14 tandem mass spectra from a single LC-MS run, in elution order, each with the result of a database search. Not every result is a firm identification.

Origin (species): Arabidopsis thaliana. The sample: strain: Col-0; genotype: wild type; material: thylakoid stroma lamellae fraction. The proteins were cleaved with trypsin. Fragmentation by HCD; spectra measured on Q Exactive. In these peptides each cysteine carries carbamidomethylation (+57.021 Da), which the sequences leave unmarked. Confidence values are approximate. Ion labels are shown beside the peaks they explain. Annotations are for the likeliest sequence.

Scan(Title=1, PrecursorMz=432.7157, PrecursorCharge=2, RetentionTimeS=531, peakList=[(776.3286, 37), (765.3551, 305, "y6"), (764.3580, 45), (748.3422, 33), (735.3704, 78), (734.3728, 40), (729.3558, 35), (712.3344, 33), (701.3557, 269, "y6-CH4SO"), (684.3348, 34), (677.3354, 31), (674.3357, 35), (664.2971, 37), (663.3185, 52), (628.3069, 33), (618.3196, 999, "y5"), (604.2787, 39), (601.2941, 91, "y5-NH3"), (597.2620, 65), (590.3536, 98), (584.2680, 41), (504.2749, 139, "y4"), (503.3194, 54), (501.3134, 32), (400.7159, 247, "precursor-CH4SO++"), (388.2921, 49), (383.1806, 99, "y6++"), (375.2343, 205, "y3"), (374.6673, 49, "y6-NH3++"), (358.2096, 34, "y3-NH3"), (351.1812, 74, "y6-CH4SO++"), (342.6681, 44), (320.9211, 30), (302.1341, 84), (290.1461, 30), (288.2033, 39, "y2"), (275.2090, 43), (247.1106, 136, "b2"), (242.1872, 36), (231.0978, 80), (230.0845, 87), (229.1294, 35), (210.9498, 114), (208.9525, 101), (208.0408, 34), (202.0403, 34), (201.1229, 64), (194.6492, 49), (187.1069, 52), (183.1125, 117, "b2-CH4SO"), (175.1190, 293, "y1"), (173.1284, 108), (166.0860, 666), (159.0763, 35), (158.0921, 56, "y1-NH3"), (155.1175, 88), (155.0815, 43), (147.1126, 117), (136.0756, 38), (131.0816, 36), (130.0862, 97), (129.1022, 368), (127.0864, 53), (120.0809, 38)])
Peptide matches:
- VM[Oxidation]NESLR	almost certain

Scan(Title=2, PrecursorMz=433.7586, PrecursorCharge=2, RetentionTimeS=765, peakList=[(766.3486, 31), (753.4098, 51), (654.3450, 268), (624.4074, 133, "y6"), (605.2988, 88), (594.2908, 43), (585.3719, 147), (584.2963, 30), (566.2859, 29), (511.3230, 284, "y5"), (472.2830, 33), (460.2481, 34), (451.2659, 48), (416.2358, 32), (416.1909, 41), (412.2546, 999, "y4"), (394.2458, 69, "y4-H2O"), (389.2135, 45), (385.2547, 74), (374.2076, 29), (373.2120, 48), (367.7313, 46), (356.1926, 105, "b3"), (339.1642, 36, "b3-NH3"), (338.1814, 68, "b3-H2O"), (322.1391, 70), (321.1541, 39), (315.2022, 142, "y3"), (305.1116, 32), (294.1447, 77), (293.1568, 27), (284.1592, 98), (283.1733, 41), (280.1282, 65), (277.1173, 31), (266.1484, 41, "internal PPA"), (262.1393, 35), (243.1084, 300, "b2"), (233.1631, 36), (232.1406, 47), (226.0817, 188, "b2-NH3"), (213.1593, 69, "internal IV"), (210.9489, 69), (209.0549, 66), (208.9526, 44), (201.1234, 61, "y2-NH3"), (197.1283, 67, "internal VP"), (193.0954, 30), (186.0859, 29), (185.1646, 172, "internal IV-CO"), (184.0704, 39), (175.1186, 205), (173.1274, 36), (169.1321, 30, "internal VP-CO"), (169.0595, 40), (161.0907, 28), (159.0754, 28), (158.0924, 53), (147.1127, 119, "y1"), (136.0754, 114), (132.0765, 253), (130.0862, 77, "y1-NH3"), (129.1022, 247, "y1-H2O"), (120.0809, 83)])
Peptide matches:
- NQIVPPAK	almost certain

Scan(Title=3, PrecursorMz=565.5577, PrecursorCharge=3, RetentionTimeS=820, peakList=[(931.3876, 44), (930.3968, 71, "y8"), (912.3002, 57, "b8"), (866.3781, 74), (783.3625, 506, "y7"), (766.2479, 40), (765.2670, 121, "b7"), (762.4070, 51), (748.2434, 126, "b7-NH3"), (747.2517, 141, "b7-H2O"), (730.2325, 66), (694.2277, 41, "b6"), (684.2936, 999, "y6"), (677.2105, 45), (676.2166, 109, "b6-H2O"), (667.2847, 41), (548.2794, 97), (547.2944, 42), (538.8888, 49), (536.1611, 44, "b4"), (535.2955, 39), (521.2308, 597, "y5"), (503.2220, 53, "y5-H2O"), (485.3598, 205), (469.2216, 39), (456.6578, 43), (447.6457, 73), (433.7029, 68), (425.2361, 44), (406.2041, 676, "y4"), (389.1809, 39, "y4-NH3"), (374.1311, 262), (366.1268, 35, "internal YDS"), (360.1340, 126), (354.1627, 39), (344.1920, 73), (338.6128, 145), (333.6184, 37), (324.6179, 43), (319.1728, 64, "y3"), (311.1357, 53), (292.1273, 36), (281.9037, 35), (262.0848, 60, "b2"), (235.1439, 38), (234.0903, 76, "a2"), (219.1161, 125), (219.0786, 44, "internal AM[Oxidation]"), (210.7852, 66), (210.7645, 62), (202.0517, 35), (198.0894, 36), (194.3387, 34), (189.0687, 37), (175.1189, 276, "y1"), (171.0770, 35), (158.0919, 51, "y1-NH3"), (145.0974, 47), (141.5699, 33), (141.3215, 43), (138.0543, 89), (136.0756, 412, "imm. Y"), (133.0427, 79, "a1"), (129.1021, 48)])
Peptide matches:
- CTNCGTAM[Oxidation]VYDSGSR	almost certain

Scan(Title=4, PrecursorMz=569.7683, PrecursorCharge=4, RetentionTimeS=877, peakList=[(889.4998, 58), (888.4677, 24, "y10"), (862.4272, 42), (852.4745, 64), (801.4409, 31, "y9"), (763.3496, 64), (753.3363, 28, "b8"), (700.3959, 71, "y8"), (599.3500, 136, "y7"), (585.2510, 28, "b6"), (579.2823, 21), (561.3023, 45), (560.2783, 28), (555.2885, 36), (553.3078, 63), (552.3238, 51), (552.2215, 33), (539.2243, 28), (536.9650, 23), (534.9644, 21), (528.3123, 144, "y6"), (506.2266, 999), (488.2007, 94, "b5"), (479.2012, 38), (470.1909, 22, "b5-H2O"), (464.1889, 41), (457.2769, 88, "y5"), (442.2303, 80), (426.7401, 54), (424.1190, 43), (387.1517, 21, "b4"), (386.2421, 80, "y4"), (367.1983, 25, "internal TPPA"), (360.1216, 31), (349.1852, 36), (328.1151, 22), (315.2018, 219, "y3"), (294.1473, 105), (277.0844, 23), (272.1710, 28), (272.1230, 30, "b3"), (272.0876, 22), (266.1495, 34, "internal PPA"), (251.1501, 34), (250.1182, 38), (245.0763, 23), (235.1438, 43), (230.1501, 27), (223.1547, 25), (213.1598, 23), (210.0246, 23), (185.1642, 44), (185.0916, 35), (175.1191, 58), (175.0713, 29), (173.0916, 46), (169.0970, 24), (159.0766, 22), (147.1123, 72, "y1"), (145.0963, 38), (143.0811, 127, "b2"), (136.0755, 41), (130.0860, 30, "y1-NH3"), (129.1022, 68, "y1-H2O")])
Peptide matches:
- AAEDTPPATASSDSSSTTAAAAPAK	almost certain

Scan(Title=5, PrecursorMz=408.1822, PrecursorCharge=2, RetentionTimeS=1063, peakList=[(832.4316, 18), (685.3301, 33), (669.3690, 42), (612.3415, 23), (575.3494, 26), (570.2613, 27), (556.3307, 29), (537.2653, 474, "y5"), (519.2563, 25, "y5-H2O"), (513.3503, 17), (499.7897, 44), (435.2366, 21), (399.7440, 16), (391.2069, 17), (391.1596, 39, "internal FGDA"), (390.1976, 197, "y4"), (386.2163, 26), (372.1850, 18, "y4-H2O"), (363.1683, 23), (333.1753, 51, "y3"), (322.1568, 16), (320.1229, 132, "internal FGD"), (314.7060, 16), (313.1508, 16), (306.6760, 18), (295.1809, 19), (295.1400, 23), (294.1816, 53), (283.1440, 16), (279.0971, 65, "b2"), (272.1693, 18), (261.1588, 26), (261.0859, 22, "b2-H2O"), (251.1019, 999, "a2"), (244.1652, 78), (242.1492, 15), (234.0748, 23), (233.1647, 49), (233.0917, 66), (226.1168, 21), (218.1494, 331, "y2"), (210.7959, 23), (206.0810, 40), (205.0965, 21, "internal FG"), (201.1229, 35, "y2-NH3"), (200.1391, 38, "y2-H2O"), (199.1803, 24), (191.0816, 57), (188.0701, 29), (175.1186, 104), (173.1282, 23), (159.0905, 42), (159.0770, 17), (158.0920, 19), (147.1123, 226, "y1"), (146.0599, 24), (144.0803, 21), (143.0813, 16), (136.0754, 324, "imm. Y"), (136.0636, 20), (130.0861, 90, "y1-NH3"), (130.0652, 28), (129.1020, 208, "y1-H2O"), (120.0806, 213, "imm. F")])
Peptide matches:
- DYFGDAK	almost certain

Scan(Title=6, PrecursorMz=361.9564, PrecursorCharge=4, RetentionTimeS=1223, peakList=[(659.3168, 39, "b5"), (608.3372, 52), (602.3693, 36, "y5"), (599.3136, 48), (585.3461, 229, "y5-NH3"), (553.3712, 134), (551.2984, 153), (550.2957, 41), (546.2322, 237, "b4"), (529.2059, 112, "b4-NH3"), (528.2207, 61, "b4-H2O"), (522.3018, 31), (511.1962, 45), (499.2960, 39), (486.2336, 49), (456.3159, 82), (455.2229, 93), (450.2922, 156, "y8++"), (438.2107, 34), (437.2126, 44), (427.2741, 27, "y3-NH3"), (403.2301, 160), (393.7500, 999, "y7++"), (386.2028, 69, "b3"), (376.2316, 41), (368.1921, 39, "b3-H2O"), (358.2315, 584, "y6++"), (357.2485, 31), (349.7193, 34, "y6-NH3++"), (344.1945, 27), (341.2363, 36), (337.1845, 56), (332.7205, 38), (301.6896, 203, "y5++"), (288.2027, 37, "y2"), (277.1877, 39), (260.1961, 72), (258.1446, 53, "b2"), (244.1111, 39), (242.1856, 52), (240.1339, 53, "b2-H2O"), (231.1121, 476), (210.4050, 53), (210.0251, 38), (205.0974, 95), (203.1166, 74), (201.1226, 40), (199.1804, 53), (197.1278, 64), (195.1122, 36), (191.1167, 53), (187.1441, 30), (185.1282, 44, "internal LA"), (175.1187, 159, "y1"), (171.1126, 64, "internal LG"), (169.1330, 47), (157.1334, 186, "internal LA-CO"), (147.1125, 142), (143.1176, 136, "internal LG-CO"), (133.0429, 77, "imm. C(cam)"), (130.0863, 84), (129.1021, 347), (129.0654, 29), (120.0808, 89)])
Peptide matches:
- KEQCLALGTRLR	almost certain

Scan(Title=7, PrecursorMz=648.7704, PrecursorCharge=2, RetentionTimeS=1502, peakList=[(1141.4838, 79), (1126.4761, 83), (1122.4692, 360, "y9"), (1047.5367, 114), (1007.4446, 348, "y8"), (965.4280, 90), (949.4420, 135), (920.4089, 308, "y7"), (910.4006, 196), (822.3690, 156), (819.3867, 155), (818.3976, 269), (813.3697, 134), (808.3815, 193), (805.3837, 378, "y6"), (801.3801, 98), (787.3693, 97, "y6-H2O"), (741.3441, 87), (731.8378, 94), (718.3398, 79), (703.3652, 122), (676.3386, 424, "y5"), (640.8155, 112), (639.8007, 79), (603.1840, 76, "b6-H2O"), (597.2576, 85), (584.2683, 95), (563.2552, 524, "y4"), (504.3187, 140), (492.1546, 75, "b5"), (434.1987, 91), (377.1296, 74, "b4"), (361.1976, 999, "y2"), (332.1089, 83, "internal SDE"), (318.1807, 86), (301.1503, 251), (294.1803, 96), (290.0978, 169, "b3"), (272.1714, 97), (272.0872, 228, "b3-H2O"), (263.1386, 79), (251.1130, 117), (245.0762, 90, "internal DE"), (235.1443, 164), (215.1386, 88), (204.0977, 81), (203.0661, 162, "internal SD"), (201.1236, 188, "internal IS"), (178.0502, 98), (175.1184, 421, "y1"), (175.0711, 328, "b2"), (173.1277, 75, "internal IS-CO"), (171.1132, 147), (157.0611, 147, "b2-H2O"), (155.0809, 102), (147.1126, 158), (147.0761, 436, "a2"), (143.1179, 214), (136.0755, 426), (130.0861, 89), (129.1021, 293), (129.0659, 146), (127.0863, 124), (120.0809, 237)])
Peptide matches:
- SSDSDEISDWR	almost certain

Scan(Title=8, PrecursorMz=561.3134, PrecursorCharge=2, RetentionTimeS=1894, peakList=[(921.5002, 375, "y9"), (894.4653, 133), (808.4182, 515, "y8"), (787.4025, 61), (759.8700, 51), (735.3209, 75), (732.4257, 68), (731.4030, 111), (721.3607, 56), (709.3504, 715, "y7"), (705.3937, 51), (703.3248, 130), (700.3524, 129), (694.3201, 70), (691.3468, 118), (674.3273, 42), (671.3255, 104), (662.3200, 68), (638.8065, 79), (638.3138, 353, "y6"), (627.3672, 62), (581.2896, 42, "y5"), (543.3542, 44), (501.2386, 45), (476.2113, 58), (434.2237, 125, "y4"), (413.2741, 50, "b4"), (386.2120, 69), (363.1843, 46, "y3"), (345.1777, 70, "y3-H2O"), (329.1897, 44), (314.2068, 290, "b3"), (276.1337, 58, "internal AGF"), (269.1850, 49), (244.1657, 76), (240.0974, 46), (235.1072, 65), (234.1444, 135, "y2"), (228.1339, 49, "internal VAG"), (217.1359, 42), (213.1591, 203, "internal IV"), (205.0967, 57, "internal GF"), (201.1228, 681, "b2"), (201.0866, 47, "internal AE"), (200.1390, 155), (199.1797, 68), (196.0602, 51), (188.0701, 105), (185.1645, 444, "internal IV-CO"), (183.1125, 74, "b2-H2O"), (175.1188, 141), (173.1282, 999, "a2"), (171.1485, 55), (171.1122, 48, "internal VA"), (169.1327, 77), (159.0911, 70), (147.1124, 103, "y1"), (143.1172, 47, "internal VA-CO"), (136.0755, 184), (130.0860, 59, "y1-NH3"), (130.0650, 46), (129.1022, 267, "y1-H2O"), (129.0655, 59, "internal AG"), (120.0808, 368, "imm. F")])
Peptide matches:
- SIIVAGFAESK	almost certain

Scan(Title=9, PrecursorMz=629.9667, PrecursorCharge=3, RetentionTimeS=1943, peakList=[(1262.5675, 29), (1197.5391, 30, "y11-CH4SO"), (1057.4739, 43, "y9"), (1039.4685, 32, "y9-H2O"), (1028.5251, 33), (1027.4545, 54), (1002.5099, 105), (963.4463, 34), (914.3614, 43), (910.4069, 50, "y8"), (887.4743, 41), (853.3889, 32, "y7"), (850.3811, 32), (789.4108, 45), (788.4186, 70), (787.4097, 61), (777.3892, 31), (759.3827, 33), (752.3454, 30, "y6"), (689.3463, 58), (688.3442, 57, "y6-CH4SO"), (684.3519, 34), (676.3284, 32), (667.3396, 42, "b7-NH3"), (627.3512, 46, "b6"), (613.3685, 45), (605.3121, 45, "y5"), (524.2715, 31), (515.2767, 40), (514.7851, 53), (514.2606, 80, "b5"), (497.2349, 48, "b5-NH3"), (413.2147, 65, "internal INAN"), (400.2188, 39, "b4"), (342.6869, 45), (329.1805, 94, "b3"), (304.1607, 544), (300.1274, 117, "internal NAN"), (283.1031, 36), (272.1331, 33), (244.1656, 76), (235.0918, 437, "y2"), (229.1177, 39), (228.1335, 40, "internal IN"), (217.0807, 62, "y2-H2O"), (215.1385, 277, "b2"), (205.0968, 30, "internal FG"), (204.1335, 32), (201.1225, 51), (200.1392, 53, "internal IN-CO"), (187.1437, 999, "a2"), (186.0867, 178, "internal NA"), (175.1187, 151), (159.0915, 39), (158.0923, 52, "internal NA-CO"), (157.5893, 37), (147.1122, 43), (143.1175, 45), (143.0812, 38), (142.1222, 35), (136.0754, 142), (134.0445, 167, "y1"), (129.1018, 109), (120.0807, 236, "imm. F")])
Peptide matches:
- TINANIGM[Oxidation]FGTM[Oxidation]KEITD	almost certain

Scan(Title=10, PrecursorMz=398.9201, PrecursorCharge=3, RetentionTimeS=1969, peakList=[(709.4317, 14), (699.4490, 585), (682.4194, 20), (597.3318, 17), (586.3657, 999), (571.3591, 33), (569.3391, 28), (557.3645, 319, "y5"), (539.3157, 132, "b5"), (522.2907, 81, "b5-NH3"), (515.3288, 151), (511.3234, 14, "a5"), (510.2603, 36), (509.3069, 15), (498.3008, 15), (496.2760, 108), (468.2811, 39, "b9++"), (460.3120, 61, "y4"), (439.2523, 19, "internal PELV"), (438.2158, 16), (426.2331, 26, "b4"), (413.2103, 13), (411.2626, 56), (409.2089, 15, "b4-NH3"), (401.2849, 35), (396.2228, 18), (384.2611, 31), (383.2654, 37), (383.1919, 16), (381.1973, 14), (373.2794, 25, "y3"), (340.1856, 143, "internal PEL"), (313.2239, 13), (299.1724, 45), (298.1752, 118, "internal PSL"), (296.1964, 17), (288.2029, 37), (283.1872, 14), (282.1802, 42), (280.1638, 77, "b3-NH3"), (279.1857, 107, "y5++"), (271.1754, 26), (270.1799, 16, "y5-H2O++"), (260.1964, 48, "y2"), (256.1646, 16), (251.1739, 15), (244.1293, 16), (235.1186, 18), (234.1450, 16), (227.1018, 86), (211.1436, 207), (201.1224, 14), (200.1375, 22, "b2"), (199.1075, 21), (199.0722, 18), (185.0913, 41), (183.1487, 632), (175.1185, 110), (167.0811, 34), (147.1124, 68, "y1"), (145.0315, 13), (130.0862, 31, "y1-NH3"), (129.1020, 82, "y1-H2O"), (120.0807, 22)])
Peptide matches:
- AKPELVPSLLK	about even
- AKPEIVPSLLK	about even
Leucine and isoleucine cannot be told apart here.

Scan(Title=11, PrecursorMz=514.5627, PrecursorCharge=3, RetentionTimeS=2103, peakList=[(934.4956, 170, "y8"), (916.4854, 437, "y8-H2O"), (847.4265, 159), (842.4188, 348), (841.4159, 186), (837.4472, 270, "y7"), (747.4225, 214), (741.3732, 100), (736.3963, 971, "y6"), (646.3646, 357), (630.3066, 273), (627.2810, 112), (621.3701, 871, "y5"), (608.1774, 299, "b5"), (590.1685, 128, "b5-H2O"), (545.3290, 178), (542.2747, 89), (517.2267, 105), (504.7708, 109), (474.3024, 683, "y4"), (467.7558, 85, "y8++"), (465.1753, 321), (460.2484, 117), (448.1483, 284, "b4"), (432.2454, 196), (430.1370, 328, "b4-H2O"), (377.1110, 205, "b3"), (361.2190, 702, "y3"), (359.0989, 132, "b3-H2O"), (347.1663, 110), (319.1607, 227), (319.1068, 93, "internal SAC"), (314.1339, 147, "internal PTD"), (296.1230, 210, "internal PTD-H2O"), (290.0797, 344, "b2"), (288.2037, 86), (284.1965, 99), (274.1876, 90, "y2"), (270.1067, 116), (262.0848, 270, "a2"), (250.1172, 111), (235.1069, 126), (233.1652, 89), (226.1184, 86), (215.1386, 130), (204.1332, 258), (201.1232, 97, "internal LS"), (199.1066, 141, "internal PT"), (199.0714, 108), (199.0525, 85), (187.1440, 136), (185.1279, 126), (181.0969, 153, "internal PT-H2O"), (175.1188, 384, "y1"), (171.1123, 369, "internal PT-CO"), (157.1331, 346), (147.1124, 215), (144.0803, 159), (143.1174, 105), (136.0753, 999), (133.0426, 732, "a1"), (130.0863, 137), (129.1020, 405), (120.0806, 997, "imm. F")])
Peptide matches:
- CESACPTDFLSVR	almost certain

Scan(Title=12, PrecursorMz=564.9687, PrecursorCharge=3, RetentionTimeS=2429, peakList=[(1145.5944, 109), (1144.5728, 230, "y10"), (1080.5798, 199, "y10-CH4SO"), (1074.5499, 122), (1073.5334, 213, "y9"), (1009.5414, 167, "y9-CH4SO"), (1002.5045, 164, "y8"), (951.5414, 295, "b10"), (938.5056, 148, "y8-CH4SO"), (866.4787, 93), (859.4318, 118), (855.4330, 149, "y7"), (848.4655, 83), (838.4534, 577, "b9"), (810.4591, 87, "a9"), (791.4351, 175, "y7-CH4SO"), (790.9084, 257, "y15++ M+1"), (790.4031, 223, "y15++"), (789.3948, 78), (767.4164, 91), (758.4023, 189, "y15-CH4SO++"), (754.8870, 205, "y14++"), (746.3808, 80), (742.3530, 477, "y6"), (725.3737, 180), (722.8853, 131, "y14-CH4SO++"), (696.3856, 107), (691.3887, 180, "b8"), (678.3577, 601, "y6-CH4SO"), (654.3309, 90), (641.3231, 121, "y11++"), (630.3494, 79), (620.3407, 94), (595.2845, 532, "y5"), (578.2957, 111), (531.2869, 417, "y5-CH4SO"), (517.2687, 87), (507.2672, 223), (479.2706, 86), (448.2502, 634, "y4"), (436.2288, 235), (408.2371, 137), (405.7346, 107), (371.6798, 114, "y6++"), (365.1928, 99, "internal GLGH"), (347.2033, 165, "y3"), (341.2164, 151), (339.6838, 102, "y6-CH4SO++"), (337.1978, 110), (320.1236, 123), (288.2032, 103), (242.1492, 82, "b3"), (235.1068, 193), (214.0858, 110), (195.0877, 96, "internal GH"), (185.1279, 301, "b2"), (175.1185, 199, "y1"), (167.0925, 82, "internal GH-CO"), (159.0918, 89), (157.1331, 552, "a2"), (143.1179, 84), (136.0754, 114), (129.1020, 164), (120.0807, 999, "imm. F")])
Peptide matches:
- LAGLGHAAFLFM[Oxidation]TTAR	almost certain

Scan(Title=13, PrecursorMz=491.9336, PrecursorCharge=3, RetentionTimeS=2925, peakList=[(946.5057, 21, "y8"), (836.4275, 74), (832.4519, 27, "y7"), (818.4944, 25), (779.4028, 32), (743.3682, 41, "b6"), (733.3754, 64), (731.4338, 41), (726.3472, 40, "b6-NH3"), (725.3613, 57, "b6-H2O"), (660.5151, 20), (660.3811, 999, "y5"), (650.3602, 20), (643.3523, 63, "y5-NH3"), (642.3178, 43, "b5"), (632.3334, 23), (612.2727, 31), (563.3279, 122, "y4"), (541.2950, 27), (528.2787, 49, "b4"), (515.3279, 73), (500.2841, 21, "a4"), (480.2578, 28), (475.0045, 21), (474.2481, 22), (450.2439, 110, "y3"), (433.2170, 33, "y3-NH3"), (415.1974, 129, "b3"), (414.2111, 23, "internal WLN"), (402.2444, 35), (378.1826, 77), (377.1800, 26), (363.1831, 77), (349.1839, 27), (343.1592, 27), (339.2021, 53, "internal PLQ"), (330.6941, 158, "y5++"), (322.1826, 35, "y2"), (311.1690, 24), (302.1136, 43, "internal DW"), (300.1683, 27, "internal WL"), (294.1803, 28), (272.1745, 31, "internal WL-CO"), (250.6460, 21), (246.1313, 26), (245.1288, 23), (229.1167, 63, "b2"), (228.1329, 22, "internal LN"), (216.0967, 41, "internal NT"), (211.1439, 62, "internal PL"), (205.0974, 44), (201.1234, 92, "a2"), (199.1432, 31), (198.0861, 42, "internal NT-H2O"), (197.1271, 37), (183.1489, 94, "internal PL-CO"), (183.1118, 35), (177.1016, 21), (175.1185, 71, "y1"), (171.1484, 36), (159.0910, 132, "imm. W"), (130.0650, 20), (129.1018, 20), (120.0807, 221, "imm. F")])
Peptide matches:
- LDWLNTAPLQFR	almost certain

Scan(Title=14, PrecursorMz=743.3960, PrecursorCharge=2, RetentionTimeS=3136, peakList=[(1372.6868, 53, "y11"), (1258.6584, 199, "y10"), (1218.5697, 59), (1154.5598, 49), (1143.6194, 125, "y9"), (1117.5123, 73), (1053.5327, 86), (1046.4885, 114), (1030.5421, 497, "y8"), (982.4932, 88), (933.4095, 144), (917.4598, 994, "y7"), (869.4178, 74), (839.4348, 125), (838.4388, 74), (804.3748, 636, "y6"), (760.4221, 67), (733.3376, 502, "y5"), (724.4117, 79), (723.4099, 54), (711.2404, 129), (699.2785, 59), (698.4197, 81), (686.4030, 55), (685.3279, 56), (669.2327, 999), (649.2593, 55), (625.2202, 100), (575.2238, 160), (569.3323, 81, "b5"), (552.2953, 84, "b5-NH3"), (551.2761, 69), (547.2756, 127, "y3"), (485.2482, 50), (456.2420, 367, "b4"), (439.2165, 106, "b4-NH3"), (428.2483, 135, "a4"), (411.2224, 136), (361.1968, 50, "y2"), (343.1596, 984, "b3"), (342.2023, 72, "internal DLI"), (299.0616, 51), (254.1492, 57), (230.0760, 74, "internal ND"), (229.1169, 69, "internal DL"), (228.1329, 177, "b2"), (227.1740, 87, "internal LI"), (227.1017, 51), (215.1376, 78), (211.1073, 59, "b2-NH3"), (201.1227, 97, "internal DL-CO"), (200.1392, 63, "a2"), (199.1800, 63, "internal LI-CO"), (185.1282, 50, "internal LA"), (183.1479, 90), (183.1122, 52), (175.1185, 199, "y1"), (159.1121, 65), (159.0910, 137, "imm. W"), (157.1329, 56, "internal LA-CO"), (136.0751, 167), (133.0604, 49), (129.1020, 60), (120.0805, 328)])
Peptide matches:
- INDLILAGEWWR	almost certain